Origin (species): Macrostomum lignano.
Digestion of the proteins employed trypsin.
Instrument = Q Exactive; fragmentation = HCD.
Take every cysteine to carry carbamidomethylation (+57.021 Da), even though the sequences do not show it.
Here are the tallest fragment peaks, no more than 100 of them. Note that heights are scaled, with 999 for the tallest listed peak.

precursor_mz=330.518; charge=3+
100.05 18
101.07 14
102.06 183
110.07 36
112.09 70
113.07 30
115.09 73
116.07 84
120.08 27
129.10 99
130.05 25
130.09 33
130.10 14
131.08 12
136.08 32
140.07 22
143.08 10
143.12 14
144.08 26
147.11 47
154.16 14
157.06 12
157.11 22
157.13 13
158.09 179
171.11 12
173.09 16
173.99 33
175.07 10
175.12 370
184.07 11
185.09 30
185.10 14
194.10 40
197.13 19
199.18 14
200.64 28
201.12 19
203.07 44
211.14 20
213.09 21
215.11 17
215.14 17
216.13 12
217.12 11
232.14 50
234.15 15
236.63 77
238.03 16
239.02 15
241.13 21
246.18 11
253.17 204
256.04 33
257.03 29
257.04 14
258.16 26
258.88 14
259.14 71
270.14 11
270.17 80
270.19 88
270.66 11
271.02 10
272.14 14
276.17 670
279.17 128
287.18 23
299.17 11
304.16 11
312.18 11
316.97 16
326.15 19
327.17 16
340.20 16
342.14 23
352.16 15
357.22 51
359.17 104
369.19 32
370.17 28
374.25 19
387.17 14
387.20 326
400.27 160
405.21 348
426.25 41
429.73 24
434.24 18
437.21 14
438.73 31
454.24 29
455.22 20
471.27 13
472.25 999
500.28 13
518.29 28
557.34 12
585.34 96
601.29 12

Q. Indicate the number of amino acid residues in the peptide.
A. The peptide has 8 residues.

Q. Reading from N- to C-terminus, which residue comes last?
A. Arginine (R)

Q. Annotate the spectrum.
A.
175.12: y1 +R
276.17: y2 +T
405.21: y3 +E
518.29: y4 +L
438.73: y7++ +RSD
270.19: b2 +LR
357.22: b3 +S
472.25: b4 +D
236.63: b4++
585.34: b5 +L
157.11: y1-H2O
158.09: y1-NH3
258.16: y2-H2O
259.14: y2-NH3
387.20: y3-H2O
194.10: y3-H2O++
500.28: y4-H2O
429.73: y7-H2O++
253.17: b2-NH3
340.20: b3-NH3
454.24: b4-H2O
455.22: b4-NH3
557.34: a5
175.07: internal SD-CO
203.07: internal SD
359.17: internal RSD
102.06: imm(E)
112.09: imm(R-NH3)

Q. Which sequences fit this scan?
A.
  LRSDLETR (almost certain)

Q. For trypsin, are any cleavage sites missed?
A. 1 altogether: after R2.

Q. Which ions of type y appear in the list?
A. y1, y2, y3, y4 and y7.

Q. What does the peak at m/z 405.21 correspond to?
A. The signal at m/z 405.21 corresponds to y3, namely the last 3 residues (ETR), charge 1+.